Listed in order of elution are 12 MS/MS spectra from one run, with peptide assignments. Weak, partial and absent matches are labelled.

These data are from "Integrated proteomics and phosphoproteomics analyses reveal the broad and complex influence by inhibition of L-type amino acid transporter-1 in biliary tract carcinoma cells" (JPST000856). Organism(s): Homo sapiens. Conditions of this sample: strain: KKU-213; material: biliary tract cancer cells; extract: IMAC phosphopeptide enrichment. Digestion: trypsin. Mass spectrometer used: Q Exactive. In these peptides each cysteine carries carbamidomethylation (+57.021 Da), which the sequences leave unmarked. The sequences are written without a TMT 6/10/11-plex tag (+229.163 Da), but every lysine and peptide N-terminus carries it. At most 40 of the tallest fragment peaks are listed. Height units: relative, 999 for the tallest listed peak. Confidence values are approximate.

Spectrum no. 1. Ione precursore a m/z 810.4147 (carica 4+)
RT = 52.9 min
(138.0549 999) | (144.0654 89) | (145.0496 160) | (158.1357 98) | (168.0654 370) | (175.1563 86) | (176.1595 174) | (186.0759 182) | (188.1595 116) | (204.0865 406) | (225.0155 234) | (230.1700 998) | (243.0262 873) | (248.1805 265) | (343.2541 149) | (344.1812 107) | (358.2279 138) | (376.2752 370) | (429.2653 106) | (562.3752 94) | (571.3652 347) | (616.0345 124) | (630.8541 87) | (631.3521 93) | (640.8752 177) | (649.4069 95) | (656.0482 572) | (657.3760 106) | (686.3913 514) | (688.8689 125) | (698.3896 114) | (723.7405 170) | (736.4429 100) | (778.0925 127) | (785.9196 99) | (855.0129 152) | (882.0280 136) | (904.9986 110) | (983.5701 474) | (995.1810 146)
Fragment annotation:
m/z 376.2752: y1
m/z 562.3752: y3
m/z 649.4069: y4
m/z 736.4429: y5
m/z 358.2279: b1
m/z 429.2653: b2
m/z 657.3760: b4
m/z 630.8541: b7 2+
m/z 230.1700: intact tag
m/z 631.3521: b7 2+ 13C
ID: QAVEMKN(+0.98)DKSEEEQS(+79.97)SSSVK picked at isotope +1
How sure: about even, 55%
Other possibilities: QAVEMKNDKSEEEQS(+79.97)SSSVK picked at isotope +2, less likely, 15%; QAVEMKNDKS(+79.97)EEEQSSSSVK picked at isotope +2, less likely, 10%

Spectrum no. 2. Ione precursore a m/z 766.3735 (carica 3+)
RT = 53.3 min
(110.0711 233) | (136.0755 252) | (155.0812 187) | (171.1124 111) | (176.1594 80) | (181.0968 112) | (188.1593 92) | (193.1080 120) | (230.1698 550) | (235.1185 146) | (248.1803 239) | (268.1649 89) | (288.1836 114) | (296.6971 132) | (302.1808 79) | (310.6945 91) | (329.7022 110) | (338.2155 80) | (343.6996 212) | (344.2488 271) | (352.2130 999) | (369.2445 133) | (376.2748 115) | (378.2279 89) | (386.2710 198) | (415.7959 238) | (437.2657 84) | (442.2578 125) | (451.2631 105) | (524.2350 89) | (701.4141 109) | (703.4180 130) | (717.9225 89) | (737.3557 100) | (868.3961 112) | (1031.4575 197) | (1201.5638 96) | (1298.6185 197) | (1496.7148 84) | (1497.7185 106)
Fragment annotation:
m/z 524.2350: y5
m/z 737.3557: y7
m/z 868.3961: y8
m/z 1031.4575: y9
m/z 1201.5638: y11
m/z 1298.6185: y12
m/z 1496.7148: y14
m/z 386.2710: b1
m/z 310.6945: b3 2+
m/z 302.1808: b3-NH3 2+
m/z 703.4180: b4-H3PO4
m/z 352.2130: b4-H3PO4 2+
m/z 451.2631: b6-H3PO4 2+
m/z 155.0812: int PG
m/z 171.1124: int GI
m/z 235.1185: int PH
m/z 268.1649: int PGI
m/z 110.0711: immonium H
m/z 136.0755: immonium Y
m/z 230.1698: intact tag
m/z 1497.7185: y14 13C
ID: RPHT(+79.97)PTPGIYMGRPTYGS
How sure: almost certain, 99%
Molecular formula: C96[13C]4H155N27[15N]O30PS | Precursor error: -1.7 ppm | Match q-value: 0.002 | Residues whose order the peaks leave open: P2-H3, P5-T6, G8-I9, G12-R13, P14-S18

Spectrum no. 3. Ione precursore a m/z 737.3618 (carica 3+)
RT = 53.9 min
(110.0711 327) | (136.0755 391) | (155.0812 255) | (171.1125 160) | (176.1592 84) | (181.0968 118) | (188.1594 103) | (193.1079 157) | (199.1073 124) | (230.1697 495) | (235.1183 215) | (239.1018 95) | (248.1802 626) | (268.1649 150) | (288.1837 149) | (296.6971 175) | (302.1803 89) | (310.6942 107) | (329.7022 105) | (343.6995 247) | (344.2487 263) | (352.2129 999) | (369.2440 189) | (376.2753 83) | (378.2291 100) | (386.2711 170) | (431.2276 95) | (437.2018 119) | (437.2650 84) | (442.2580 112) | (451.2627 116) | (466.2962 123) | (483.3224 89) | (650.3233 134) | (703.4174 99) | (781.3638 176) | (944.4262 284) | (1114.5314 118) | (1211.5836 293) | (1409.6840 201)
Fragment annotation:
m/z 239.1018: y2
m/z 437.2018: y4
m/z 650.3233: y6
m/z 781.3638: y7
m/z 944.4262: y8
m/z 1114.5314: y10
m/z 1211.5836: y11
m/z 1409.6840: y13
m/z 386.2711: b1
m/z 483.3224: b2
m/z 310.6942: b3 2+
m/z 466.2962: b2-NH3
m/z 302.1803: b3-NH3 2+
m/z 703.4174: b4-H3PO4
m/z 352.2129: b4-H3PO4 2+
m/z 451.2627: b6-H3PO4 2+
m/z 155.0812: int PG
m/z 171.1125: int GI
m/z 181.0968: int PT-H2O
m/z 199.1073: int PT
m/z 235.1183: int PH
m/z 268.1649: int PGI
m/z 431.2276: int PGIY
m/z 110.0711: immonium H
m/z 136.0755: immonium Y
m/z 230.1697: intact tag
ID: RPHT(+79.97)PTPGIYMGRPTYG
How sure: almost certain, 99%
Molecular formula: C93[13C]4H150N26[15N]O28PS | Precursor error: -3.2 ppm | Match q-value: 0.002 | Residues whose order the peaks leave open: P5-T6, G8-I9, G12-R13, P14-T15, Y16-G17

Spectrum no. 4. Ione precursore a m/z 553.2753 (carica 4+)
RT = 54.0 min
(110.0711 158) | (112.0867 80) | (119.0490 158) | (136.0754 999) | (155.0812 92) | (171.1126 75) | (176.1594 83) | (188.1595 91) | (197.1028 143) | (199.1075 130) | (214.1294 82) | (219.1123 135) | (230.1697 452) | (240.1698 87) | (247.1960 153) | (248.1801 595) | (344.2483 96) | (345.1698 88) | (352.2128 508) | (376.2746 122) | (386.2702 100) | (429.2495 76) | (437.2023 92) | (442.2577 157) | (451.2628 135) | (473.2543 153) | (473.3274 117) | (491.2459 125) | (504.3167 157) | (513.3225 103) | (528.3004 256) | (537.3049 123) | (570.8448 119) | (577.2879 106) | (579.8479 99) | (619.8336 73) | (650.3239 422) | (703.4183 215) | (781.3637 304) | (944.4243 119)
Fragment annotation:
m/z 437.2023: y4
m/z 650.3239: y6
m/z 781.3637: y7
m/z 944.4243: y8
m/z 386.2702: b1
m/z 577.2879: b8 2+
m/z 703.4183: b4-H3PO4
m/z 352.2128: b4-H3PO4 2+
m/z 451.2628: b6-H3PO4 2+
m/z 491.2459: b6-H2O 2+
m/z 528.3004: b8-H3PO4 2+
m/z 155.0812: int PG
m/z 171.1126: int GI
m/z 199.1075: int PT
m/z 214.1294: int GR
m/z 345.1698: int MGR
m/z 110.0711: immonium H
m/z 112.0867: immonium R-NH3
m/z 136.0754: immonium Y
m/z 230.1697: intact tag
ID: RPHT(+79.97)PTPGIYMGRPTYG
How sure: almost certain, 98%
Molecular formula: C93[13C]4H150N26[15N]O28PS | Precursor error: +0.7 ppm | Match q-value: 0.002 | Residues whose order the peaks leave open: P2-G8, G12-R13, P14-G17

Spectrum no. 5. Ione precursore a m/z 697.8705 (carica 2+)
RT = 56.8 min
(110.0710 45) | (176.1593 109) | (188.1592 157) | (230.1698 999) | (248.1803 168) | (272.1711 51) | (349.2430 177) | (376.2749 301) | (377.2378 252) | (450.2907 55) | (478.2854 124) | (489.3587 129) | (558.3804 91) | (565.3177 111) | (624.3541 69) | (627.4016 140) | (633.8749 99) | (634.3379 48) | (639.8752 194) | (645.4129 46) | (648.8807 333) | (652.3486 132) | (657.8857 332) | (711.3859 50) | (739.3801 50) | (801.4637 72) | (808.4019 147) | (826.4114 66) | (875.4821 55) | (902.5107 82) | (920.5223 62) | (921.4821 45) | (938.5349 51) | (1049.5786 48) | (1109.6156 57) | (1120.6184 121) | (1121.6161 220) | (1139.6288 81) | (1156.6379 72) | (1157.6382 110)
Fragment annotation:
m/z 376.2749: y1
m/z 489.3587: y2
m/z 377.2378: b1
m/z 478.2854: b2
m/z 565.3177: b3
m/z 652.3486: b4
m/z 739.3801: b5
m/z 558.3804: y3-H3PO4
m/z 645.4129: y4-H3PO4
m/z 920.5223: y7-H3PO4
m/z 634.3379: b4-H2O
m/z 808.4019: b6-H3PO4
m/z 921.4821: b7-H3PO4
m/z 349.2430: a1
m/z 450.2907: a2
m/z 624.3541: a4
m/z 711.3859: a5
m/z 648.8807: parent-H3PO4 2+
m/z 230.1698: intact tag
ID: FTSSSS(+79.97)IK
How sure: almost certain, 98%
Molecular formula: C53[13C]8H102N11[15N]2O21P | Precursor error: +0.3 ppm | Residues whose order the peaks leave open: none

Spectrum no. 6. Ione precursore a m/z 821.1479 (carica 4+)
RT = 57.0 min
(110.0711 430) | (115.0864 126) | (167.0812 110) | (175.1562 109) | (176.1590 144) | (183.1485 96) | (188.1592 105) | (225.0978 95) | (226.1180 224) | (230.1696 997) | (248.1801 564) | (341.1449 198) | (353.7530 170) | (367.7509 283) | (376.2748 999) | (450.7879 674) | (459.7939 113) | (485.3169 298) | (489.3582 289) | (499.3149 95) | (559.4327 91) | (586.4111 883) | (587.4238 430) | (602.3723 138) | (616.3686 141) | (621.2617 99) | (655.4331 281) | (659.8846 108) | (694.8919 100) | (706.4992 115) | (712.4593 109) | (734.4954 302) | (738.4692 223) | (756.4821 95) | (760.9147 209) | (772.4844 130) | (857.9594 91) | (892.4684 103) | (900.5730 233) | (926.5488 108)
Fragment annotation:
m/z 376.2748: y1
m/z 489.3582: y2
m/z 586.4111: y3
m/z 587.4238: b1
m/z 734.4954: b2
m/z 367.7509: b2 2+
m/z 655.4331: y4-H3PO4
m/z 756.4821: y5-H3PO4
m/z 900.5730: b4-H3PO4
m/z 450.7879: b4-H3PO4 2+
m/z 499.3149: b5-H3PO4 2+
m/z 616.3686: b7-H3PO4 2+
m/z 659.8846: b8-H3PO4 2+
m/z 559.4327: a1
m/z 706.4992: a2
m/z 225.0978: int HS
m/z 226.1180: int PQ
m/z 341.1449: int PQD
m/z 110.0711: immonium H
m/z 230.1696: intact tag
ID: KFPS(+79.97)PPHSSNGHSPQDTSTS(+79.97)PIK picked at isotope +1
How sure: more likely than not, 80%

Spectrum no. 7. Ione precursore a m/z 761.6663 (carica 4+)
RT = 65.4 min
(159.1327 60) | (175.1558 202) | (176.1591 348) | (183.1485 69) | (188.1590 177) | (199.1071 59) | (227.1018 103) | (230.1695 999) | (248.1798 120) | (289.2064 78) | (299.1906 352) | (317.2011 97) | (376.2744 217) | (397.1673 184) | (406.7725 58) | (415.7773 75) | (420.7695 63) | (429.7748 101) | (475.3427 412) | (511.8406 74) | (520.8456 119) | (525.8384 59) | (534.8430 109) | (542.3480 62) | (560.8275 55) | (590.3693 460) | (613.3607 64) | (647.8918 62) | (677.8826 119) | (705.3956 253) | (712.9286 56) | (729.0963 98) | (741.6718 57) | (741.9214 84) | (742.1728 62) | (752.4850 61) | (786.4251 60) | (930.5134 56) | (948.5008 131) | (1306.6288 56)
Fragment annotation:
m/z 376.2744: y1
m/z 475.3427: y2
m/z 590.3693: y3
m/z 705.3956: y4
m/z 317.2011: b1
m/z 429.7748: b4 2+
m/z 534.8430: b6 2+
m/z 647.8918: b8 2+
m/z 420.7695: b4-H2O 2+
m/z 525.8384: b6-H2O 2+
m/z 289.2064: a1
m/z 542.3480: int PSK
m/z 752.4850: int PSKPL
m/z 230.1695: intact tag
ID: SPSKPLPEVTDEY(+79.97)KN(+0.98)DVK
How sure: more likely than not, 70%
Other possibilities: S(+79.97)PSKPLPEVTDEYKNDVK picked at isotope +1, less likely, 15%

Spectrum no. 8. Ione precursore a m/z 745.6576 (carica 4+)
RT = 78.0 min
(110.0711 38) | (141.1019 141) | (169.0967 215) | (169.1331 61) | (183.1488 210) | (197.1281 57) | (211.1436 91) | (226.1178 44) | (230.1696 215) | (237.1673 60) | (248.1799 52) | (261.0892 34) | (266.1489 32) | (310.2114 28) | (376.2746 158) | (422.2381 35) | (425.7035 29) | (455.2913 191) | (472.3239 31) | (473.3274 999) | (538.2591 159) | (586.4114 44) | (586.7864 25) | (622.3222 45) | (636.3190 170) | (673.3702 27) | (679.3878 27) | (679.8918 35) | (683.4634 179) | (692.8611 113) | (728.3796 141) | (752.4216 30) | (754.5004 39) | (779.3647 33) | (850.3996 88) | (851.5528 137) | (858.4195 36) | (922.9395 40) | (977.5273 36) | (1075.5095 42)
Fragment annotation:
m/z 376.2746: y1
m/z 473.3274: y2
m/z 237.1673: y2 2+
m/z 586.4114: y3
m/z 683.4634: y4
m/z 754.5004: y5
m/z 851.5528: y6
m/z 779.3647: b4
m/z 850.3996: b5
m/z 425.7035: b5 2+
m/z 1075.5095: b7
m/z 538.2591: b7 2+
m/z 586.7864: b8 2+
m/z 636.3190: b9 2+
m/z 692.8611: b10 2+
m/z 728.3796: b11 2+
m/z 679.8918: y11-H2O 2+
m/z 455.2913: b2-H3PO4
m/z 752.4216: b5-H3PO4
m/z 977.5273: b7-H3PO4
m/z 679.3878: b11-H3PO4 2+
m/z 622.3222: a3
m/z 141.1019: int AP-CO
m/z 169.0967: int AP
m/z 169.1331: int PV-CO
m/z 183.1488: int PL-CO
m/z 197.1281: int PV
m/z 211.1436: int PL
m/z 226.1178: int PQ
m/z 266.1489: int PAP
m/z 310.2114: int PVI
m/z 422.2381: int PQPV
m/z 230.1696: intact tag
ID: RS(+79.97)PEAPQPVIAM(+15.99)EEPAVPAPLPK picked at isotope +1
How sure: almost certain, 98%
Molecular formula: C125[13C]8H219N30[15N]2O40PS | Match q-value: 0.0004 | Residues whose order the peaks leave open: R1-E4, P6-Q7, M12-V17

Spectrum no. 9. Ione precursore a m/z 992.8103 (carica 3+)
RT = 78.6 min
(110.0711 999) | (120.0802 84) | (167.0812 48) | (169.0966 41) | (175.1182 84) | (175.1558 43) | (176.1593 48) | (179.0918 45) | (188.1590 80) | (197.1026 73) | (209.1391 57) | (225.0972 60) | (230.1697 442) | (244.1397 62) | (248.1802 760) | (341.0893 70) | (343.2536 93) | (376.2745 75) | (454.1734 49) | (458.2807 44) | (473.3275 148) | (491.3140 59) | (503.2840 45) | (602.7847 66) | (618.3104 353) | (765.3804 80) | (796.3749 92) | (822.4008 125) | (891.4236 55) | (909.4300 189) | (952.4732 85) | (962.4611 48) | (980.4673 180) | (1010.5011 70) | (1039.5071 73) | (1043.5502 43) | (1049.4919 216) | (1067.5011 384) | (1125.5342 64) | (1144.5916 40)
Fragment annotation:
m/z 343.2536: b1
m/z 503.2840: b2
m/z 618.3104: b3
m/z 765.3804: b4
m/z 822.4008: b5
m/z 909.4300: b6
m/z 980.4673: b7
m/z 1067.5011: b8
m/z 602.7847: b9 2+
m/z 891.4236: b6-H2O
m/z 962.4611: b7-H2O
m/z 1049.4919: b8-H2O
m/z 952.4732: a7
m/z 1039.5071: a8
m/z 197.1026: int SH-CO
m/z 225.0972: int SH
m/z 244.1397: int SR
m/z 110.0711: immonium H
m/z 120.0802: immonium F
m/z 230.1697: intact tag
ID: LCDFGSASHVADNDITPYLVSRFY
How sure: highly likely, 90%
Molecular formula: C131[13C]4H199N32[15N]O41S | Precursor error: -7.9 ppm | Residues whose order the peaks leave open: V10-Y24

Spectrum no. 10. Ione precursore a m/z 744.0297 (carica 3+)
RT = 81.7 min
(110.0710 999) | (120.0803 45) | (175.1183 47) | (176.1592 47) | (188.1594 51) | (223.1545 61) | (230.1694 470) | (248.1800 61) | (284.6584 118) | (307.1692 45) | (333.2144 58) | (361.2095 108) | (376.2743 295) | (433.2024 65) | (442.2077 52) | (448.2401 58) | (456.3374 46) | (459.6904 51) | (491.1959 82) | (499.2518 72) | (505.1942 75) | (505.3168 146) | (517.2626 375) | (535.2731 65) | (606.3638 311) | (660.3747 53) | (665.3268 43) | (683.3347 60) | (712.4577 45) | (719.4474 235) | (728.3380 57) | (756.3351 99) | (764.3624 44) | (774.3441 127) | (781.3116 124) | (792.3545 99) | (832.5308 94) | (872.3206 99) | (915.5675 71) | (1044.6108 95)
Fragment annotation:
m/z 376.2743: y1
m/z 505.3168: y2
m/z 606.3638: y3
m/z 719.4474: y4
m/z 832.5308: y5
m/z 361.2095: b1
m/z 448.2401: b2
m/z 872.3206: b5
m/z 505.1942: b6 2+
m/z 915.5675: y6-CH4SO
m/z 1044.6108: y7-CH4SO
m/z 517.2626: b3-H3PO4
m/z 774.3441: b5-H3PO4
m/z 333.2144: a1
m/z 110.0710: immonium H
m/z 230.1694: intact tag
ID: MSS(+79.97)PCHIEM(+15.99)ILTEK
How sure: almost certain, 98%
Molecular formula: C86[13C]8H159N20[15N]2O31PS3 | Precursor error: +1.0 ppm | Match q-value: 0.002 | Residues whose order the peaks leave open: S3-C5, I7-M9

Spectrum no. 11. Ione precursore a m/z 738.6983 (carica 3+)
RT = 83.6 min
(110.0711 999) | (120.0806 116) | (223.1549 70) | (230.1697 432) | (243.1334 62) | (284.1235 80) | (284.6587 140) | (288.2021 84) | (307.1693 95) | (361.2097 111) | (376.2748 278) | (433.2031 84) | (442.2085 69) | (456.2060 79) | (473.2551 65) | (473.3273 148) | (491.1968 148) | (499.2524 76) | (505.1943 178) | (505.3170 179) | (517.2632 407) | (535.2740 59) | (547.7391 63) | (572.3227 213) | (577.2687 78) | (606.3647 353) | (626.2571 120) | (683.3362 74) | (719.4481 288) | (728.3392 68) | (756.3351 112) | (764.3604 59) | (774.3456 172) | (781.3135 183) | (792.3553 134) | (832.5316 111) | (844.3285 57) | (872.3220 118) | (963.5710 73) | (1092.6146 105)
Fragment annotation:
m/z 376.2748: y1
m/z 505.3170: y2
m/z 606.3647: y3
m/z 719.4481: y4
m/z 832.5316: y5
m/z 963.5710: y6
m/z 1092.6146: y7
m/z 361.2097: b1
m/z 872.3220: b5
m/z 505.1943: b6 2+
m/z 626.2571: b8 2+
m/z 517.2632: b3-H3PO4
m/z 774.3456: b5-H3PO4
m/z 456.2060: b6-H3PO4 2+
m/z 577.2687: b8-H3PO4 2+
m/z 844.3285: a5
m/z 243.1334: int IE
m/z 110.0711: immonium H
m/z 230.1697: intact tag
ID: MSS(+79.97)PCHIEMILTEK
How sure: highly likely, 85%
Other possibilities: MS(+79.97)SPCHIEMILTEK, less likely, 15%
Same sequence; the site is what is uncertain.
Molecular formula: C86[13C]8H159N20[15N]2O30PS3 | Precursor error: +1.3 ppm | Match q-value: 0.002 | Residues whose order the peaks leave open: S2-C5

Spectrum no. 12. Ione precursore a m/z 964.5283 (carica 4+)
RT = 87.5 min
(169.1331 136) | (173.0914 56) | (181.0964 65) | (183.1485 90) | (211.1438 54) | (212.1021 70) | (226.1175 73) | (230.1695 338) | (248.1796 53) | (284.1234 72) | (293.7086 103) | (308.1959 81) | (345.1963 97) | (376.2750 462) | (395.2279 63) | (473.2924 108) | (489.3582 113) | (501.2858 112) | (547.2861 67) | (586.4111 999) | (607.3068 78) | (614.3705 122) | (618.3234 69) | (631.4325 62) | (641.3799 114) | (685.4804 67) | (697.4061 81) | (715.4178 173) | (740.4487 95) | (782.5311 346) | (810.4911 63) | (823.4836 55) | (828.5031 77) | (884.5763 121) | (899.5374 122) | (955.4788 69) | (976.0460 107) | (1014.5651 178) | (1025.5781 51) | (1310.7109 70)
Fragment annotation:
m/z 376.2750: y1
m/z 489.3582: y2
m/z 586.4111: y3
m/z 293.7086: y3 2+
m/z 685.4804: y4
m/z 782.5311: y5
m/z 345.1963: b1
m/z 501.2858: b3
m/z 614.3705: b4
m/z 715.4178: b5
m/z 828.5031: b6
m/z 899.5374: b7
m/z 1014.5651: b8
m/z 697.4061: b5-H2O
m/z 810.4911: b6-H2O
m/z 1310.7109: b11-H3PO4
m/z 976.0460: b15-H3PO4 2+
m/z 1025.5781: b16-H3PO4 2+
m/z 473.2924: a3
m/z 173.0914: int AT
m/z 183.1485: int PL-CO
m/z 211.1438: int PL
m/z 308.1959: int PPL
m/z 395.2279: int PPLS
m/z 641.3799: int PAKD
m/z 740.4487: int PAKDV
m/z 230.1695: intact tag
ID: DGVLTLAN(+0.98)NVT(+79.97)PAKDVPPLSETEATPVPIK
How sure: highly likely, 90%
Molecular formula: C161[13C]12H288N36[15N]3O56P | Precursor error: -2.5 ppm | Residues whose order the peaks leave open: G2-V3, N9-T25